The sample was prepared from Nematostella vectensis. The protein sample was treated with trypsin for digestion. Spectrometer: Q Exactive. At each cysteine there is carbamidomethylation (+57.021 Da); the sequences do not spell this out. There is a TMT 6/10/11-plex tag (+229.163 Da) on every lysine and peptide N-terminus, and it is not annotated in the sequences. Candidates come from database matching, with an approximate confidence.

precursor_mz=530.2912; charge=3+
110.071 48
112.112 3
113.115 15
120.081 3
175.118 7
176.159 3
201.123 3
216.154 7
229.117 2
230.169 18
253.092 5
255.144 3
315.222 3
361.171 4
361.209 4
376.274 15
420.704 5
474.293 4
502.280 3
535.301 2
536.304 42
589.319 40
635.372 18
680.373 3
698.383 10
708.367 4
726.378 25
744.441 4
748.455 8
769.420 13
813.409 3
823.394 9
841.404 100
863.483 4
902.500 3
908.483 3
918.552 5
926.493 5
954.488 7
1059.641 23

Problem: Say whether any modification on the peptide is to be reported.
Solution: No reportable modification.

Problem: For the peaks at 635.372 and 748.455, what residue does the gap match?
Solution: Delta = 113.083; match: leucine or isoleucine (L/I) (residue mass 113.084).

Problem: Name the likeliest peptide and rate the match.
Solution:
* MIDHDLVCK, very high, 99%

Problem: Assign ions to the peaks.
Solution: 376.274 is y1 | 536.304 is y2 | 635.372 is y3 | 748.455 is y4 | 863.483 is y5 | 361.209 is b1 | 474.293 is b2 | 589.319 is b3 | 726.378 is b4 | 841.404 is b5 | 954.488 is b6 | 708.367 is b4-H2O | 823.394 is b5-H2O | 698.383 is a4 | 813.409 is a5 | 926.493 is a6 | 201.123 is int(ID-CO) | 229.117 is int(ID) | 253.092 is int(DH) | 110.071 is H immonium | 230.169 is tag ion